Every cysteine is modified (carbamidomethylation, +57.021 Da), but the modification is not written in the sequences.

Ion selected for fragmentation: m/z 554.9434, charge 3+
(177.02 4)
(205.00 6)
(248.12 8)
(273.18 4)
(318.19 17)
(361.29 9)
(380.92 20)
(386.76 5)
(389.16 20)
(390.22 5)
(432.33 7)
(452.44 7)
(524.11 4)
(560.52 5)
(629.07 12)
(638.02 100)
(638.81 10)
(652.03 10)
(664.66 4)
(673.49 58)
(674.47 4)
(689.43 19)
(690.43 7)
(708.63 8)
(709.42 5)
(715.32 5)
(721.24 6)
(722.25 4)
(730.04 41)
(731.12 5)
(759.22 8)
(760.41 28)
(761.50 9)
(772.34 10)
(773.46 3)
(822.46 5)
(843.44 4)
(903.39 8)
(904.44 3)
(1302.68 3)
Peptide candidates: {"GFLAPNDGMAEQAITK": 0.99}
Mods: none; Elemental formula: C72H115N19O24S; Theoretical neutral mass: 1661.8083 Da; Matched intensity: 88%; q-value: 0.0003; Protein's organism: Mesomycoplasma hyopneumoniae; Observed mass: 1661.808 Da
Matched peaks: y2 248.12; y3 361.29; y4 432.33; y5 560.52; y6 689.43; y7 760.41; y7²⁺ 380.92; y12²⁺ 638.02; y13²⁺ 673.49; y14²⁺ 730.04; b2 205.00; b3 318.19; b4 389.16; b7 715.32; b8 772.34; b8²⁺ 386.76; b9 903.39; b9²⁺ 452.44; b13 1302.68; b13²⁺ 652.03; b14²⁺ 708.63; y12-H2O²⁺ 629.07; a2 177.02; b4 isotope 390.22; y6 isotope 690.43; y7 isotope 761.50; b8 isotope 773.46; b9 isotope 904.44

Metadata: The study covers Mesomycoplasma hyopneumoniae 232 and Mycoplasma feriruminatoris. Sample conditions: strain: 232; material: cells; medium: Hayflick medium without glucose with 0.5% sodium pyruvate; time: 48 h growth. Proteolysis: trypsin. The instrument in this experiment was LTQ Orbitrap Velos; ions were fragmented by CID. Low-resolution MS/MS; allow 0.5 m/z on fragment masses.